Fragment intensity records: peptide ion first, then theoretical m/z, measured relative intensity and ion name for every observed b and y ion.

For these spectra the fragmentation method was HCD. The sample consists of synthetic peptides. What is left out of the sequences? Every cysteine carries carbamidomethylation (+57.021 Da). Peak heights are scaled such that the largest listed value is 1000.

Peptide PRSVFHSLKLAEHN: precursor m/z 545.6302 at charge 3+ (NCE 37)
133.061=370 <y1>
254.161=100 <b2>
270.120=430 <y2>
362.698=620 <b6++>
399.162=80 <y3>
406.214=730 <b7++>
440.262=220 <b4>
462.756=100 <b8++>
470.199=200 <y4>
526.804=150 <b9++>
583.283=280 <y5>
587.330=1000 <b5>
618.864=70 <b11++>
683.385=170 <b12++>
711.378=200 <y6>
724.389=260 <b6>
751.915=90 <b13++>
811.421=80 <b7>
824.462=70 <y7>
911.495=90 <y8>
924.505=120 <b8>

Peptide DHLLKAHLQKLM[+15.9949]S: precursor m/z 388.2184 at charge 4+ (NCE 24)
106.050=600 <y1>
253.093=600 <b2>
366.177=600 <b3>
368.207=800 <y6++>
408.230=1000 <b7++>
433.263=200 <b11+++>
472.255=400 <y8++>
494.264=200 <y4>
622.323=200 <y5>

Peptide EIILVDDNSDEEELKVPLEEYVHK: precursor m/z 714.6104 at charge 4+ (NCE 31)
147.113=200 <y1>
243.134=700 <b2>
284.172=333 <y2>
356.218=400 <b3>
383.240=33 <y3>
469.302=133 <b4>
507.766=333 <y8++>
546.303=100 <y4>
557.301=100 <y9++>
581.305=33 <y14+++>
621.348=33 <y10++>
675.346=167 <y5>
742.411=67 <y12++>
798.424=100 <b7>
804.389=167 <y6>
806.933=100 <y13++>
871.454=167 <y14++>
912.467=33 <b8>
917.473=167 <y7>
928.967=167 <y15++>
972.483=167 <y16++>
999.499=67 <b9>
1014.525=1000 <y8>
1029.505=100 <y17++>
1087.018=133 <y18++>
1113.594=200 <y9>
1144.532=400 <y19++>
1194.066=133 <y20++>
1241.689=133 <y10>
1354.773=67 <y11>

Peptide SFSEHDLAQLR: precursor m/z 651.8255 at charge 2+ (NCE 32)
175.119=240 <y1>
235.108=410 <b2>
288.203=100 <y2>
322.140=160 <b3>
416.262=150 <y3>
426.738=1000 <y7++>
487.299=360 <y4>
491.259=120 <y8++>
534.775=690 <y9++>
588.241=100 <b5>
600.383=630 <y5>
608.309=200 <y10++>
703.268=170 <b6>
715.410=880 <y6>
816.352=50 <b7>
852.469=550 <y7>
887.389=50 <b8>
981.511=170 <y8>
1015.448=40 <b9>
1068.543=390 <y9>
1128.532=10 <b10>

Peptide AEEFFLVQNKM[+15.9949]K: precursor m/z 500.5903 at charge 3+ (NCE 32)
147.113=110 <y1>
201.087=1000 <b2>
294.148=180 <y2>
330.130=130 <b3>
332.676=50 <y5++>
382.210=210 <y6++>
422.243=100 <y3>
438.752=390 <y7++>
477.198=30 <b4>
512.286=550 <y8++>
536.286=270 <y4>
585.821=380 <y9++>
624.266=20 <b5>
650.342=350 <y10++>
664.345=440 <y5>
714.863=90 <y11++>
763.413=620 <y6>
876.497=410 <y7>
1023.566=190 <y8>
1170.634=30 <y9>